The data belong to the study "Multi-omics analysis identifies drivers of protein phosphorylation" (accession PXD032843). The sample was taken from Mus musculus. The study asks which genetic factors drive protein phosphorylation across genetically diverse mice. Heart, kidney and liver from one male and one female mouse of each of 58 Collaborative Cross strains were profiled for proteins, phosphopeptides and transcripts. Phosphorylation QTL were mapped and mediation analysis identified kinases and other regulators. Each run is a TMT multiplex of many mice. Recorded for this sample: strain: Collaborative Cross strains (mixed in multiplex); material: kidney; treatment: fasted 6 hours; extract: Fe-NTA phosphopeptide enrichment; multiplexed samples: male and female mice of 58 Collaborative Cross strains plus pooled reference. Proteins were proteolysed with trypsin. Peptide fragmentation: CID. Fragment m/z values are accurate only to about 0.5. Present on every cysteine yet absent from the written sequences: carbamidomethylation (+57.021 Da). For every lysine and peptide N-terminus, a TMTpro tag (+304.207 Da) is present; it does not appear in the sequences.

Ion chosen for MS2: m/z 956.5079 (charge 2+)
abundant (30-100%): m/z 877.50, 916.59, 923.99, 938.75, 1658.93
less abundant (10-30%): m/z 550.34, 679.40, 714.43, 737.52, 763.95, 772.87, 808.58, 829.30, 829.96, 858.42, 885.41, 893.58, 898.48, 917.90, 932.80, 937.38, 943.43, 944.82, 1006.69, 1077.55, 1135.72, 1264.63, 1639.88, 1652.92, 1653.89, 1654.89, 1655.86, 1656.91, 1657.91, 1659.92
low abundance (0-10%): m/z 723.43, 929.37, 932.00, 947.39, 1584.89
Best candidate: KAS[Phospho]EEEYVIR (prob. 99%)
Calculated monoisotopic mass: 1911.0000 Da
Mass error: +0.7 ppm
Explained intensity: 28%
Precursor neutral mass: 1911.001 Da
Residues whose order the peaks leave open: Y7-R10
Fragment annotation:
  550.34 y4
  679.40 y5
  937.38 y7
  737.52 b1
  808.58 b2
  1077.55 y9-H3PO4
  877.50 b3-H3PO4
  1006.69 b4-H3PO4
  1135.72 b5-H3PO4
  1264.63 b6-H3PO4
  714.43 b7-H3PO4++
  1639.88 b9-H3PO4